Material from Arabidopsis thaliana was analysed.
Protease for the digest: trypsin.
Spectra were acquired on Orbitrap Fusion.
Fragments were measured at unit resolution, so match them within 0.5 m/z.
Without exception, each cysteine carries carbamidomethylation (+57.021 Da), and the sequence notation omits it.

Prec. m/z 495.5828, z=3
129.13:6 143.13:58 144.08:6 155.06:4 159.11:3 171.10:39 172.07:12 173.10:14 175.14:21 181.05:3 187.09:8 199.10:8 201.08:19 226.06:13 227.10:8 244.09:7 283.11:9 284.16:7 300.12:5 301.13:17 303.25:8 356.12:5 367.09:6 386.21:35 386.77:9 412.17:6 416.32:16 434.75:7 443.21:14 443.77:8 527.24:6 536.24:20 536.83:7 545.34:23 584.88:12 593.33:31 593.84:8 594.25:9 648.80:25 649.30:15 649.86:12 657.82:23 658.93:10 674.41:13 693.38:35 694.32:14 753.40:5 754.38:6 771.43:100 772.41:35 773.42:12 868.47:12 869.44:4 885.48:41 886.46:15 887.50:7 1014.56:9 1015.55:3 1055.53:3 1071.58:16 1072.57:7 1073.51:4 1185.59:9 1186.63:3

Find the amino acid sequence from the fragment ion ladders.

The precursor ion at m/z 495.5828 carries charge 3+, so its neutral mass is 1483.727 Da.

y series, read from the C-terminus, starting from water plus a proton (19.018):
y1 175.14: +156.12 = R
y2 303.25: +128.11 = K/Q
y3 416.32: +113.07 = L/I
y4 545.34: +129.02 = E
y5 674.41: +129.07 = E
y6 771.43: +97.02 = P
y7 885.48: +114.05 = N
y8 1014.56: +129.08 = E
y9 1071.58: +57.02 = G
y10 1185.59: +114.01 = N
The last y ion falls 299.14 short of MH+, which corresponds to a gap consistent with L/I + W

Here is the b series, read from the N-terminus and starting from a proton (1.007):
b2 171.10: +170.09 = a gap consistent with A + V, or G + L/I
b3 300.12: +129.02 = E

What the steps support is [gap 170.09]ENGENPEEL(K/Q)R; they leave the rest open. L is written for L/I.

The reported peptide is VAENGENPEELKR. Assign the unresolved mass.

170.09 Da is VA, whose residues add up to 170.106.
The whole peptide comes to 1483.727 Da, against 1483.727 measured.

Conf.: 99%
Fragment annotation: 175.14: y1; 303.25: y2; 416.32: y3; 545.34: y4; 674.41: y5; 771.43: y6; 386.21: y6++; 885.48: y7; 1014.56: y8; 1071.58: y9; 536.24: y9++; 1185.59: y10; 593.33: y10++; 657.82: y11++; 693.38: y12++; 171.10: b2; 300.12: b3; 301.13: b6++; 753.40: y6-H2O; 754.38: y6-NH3; 868.47: y7-NH3; 648.80: y11-H2O++; 143.13: a2; 443.21: y7++ or a5; 772.41: y6 isotope; 869.44: y7-NH3 isotope; 886.46: y7 isotope; 1015.55: y8 isotope; 1072.57: y9 isotope; 1186.63: y10 isotope